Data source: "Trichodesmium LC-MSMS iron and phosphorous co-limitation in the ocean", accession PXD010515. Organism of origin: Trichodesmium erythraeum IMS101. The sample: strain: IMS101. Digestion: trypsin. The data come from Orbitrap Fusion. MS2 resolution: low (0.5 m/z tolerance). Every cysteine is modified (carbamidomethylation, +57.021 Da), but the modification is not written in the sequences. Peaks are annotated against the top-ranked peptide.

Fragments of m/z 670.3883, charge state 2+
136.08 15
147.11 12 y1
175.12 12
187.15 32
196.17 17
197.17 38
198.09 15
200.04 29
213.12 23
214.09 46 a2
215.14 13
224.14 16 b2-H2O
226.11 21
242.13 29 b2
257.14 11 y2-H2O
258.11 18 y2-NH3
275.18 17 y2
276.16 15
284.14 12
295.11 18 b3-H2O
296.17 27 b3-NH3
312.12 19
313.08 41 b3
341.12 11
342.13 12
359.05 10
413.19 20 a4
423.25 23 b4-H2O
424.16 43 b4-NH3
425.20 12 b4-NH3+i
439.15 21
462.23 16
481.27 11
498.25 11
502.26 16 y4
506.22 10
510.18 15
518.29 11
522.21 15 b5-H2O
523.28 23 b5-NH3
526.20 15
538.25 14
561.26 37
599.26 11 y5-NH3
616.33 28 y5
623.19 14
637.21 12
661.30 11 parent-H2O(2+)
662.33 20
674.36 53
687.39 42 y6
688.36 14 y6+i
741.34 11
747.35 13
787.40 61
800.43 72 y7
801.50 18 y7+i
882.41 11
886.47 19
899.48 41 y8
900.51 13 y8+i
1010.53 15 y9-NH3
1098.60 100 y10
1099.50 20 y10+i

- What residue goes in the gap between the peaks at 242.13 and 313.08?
  The step is 70.95; alanine (A) has residue mass 71.04 and matches it.

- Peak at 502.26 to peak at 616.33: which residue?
  The gap amounts to 114.07; the matching residue is asparagine (N) at residue mass 114.04.

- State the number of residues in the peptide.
  The peptide has 12 residues.

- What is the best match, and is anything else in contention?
  QLAQVLANNLQK
How sure: 99%
Other possibilities: none

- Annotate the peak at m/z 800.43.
  The peak at m/z 800.43 is the ion y7, which here means the last 7 residues (LANNLQK), charge 1+.

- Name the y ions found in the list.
  y1, y2, y4, y5, y6, y7, y8 and y10.